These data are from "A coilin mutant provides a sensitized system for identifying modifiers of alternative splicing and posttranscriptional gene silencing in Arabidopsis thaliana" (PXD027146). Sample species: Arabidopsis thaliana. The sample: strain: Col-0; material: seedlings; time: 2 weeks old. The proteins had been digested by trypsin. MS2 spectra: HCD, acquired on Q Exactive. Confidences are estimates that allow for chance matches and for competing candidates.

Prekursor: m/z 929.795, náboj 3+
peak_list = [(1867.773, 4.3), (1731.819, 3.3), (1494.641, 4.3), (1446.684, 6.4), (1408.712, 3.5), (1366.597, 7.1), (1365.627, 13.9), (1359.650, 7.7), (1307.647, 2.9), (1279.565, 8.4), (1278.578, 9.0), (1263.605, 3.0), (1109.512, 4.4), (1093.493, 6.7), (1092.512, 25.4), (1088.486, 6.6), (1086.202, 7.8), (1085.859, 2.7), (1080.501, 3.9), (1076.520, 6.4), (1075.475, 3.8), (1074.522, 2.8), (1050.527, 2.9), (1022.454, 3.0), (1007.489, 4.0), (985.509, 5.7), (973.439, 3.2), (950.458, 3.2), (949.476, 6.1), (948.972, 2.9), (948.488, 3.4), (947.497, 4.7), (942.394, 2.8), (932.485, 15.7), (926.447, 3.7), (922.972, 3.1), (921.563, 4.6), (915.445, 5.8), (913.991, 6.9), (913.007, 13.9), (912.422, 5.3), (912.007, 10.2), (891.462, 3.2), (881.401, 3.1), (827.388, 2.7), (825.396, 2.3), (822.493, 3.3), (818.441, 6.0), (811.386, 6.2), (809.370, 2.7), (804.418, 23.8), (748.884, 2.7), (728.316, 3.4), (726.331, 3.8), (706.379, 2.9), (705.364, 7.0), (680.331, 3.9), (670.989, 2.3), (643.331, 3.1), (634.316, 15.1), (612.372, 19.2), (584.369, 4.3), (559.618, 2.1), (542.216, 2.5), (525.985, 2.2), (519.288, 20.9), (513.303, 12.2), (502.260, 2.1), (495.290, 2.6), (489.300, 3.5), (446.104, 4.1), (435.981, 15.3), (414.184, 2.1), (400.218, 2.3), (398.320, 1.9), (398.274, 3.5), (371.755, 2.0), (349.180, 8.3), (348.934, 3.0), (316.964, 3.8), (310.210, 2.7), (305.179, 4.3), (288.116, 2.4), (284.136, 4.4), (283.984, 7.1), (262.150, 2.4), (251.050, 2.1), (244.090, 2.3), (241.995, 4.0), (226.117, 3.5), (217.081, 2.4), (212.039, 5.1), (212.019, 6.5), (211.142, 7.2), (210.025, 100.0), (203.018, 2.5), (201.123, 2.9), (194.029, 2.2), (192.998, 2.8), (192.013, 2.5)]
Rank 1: VDKGLVPLVGSNNESWC[Carbamidomethyl]QGLDGLSSR, probability 99%
Mods: carbamidomethylation on C17
Chemical formula: C118H191N35O41S
Monoisotopic mass: 2786.3657 Da
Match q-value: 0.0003
Labelled peaks: y(2) = 262.150; y(3) = 349.180; y(5) = 519.288; y(6) = 634.316; y(8) = 804.418; y(9) = 932.485; y(10) = 1092.512; y(11) = 1278.578; y(12) = 1365.627; y(13) = 1494.641; b(4) = 400.218; b(5) = 513.303; b(6) = 612.372; b(8) = 822.493; b(9) = 921.563; b(24)++ = 1263.605; y(5)-NH3 = 502.260; y(9)-NH3 = 915.445; y(10)-NH3 = 1075.475; b(5)-H2O = 495.290; internal-LVP = 310.210; internal-KGLV = 398.274